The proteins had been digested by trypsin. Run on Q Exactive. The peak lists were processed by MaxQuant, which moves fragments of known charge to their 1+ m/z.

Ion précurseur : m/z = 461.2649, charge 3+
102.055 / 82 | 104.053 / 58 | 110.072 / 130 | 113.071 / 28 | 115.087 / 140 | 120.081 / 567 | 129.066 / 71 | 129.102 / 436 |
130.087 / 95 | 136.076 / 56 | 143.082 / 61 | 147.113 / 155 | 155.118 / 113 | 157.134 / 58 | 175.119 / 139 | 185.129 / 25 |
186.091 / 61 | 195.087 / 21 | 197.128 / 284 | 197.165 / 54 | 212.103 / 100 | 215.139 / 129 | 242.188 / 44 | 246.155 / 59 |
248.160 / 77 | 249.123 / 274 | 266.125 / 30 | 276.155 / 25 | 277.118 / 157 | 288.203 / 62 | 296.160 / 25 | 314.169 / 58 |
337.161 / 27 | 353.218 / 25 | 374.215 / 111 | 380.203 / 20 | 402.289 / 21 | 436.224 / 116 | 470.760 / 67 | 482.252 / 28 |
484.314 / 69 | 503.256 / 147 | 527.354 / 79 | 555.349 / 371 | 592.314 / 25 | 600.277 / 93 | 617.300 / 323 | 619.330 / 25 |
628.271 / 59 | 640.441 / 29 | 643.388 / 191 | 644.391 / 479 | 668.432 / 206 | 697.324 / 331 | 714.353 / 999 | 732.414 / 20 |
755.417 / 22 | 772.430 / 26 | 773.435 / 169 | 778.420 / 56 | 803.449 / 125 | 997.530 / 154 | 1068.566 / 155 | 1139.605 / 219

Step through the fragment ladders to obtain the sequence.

Precursor m/z = 461.2649, charge = 3+, neutral mass = 1380.773 Da.

The y ions, taken from the C-terminus, build up from water plus a proton (19.018):
y1 175.119: +156.101 = R
y2 246.155: +71.036 = A
y3 374.215: +128.060 = Q
y4 503.256: +129.041 = E
y5 617.300: +114.044 = N
y6 714.353: +97.053 = P
The whole peptide (MH+) lies 667.43 above the last y ion, matching residues not identified by this step

b series, read from the N-terminus, starting from a proton (1.007):
b2 242.188: +241.181 = possibly K + L/I
b4 484.314: +242.126 = possibly E + L/I, or K + N
b5 555.349: +71.035 = A
b6 668.432: +113.083 = L/I

Together the steps give [241.181][242.126]ALPNEQAR, with each open stretch written as its mass. Mass does not tell L from I, so L stands for either.

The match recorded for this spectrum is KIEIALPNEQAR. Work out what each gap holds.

241.181 = KI (calculated 241.179)
242.126 = EI (calculated 242.127)
Calculated mass 1380.773 Da; observed 1380.773 Da.

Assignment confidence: very high, 99%
Interpreted peaks:
ion	m/z
Imm-E	102.055
y1	175.119
b2	242.188
y2	246.155
int. EIA-H2O	296.160
int. EIA	314.169
b3-H2O	353.218
y3	374.215
b4	484.314
y4	503.256
a5	527.354
b5	555.349
y5-NH3	600.277
y5	617.300
a6	640.441
b6	668.432
y6-NH3	697.324
y6	714.353